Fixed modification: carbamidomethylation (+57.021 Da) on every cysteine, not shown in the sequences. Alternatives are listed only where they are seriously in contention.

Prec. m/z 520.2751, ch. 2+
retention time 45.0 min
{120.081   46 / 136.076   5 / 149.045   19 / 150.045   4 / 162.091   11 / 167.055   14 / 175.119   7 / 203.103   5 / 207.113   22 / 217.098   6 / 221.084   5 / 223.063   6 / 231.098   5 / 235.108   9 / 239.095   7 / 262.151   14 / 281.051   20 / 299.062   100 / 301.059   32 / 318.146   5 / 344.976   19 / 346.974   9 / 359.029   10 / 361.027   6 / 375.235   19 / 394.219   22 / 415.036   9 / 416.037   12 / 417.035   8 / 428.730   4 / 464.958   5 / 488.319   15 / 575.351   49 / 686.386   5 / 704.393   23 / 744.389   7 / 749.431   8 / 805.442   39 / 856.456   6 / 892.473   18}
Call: FSTESLLSR - 0.99
Chemical formula: C45H74N12O16; Calculated monoisotopic mass: 1038.5346 Da; Precursor error: +1.0 ppm; Protein: Lymphocyte transmembrane adapter 1 (LAX1, Q8IWV1); Location: 114-122; Species: Homo sapiens; Measured neutral mass: 1038.536 Da; Order not shown by the fragments: none
What each peak is: F immonium at 120.081 | y1 at 175.119 | internal TE-CO at 203.103 | a2 at 207.113 | b2-H2O at 217.098 | internal TE at 231.098 | b2 at 235.108 | y2 at 262.151 | b3-H2O at 318.146 | y3 at 375.235 | y7-H2O²⁺ at 394.219 | y4 at 488.319 | y5 at 575.351 | y6-H2O at 686.386 | y6 at 704.393 | y7 at 805.442 | y8 at 892.473

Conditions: Sample: Homo sapiens. Note that fragmentation was by HCD.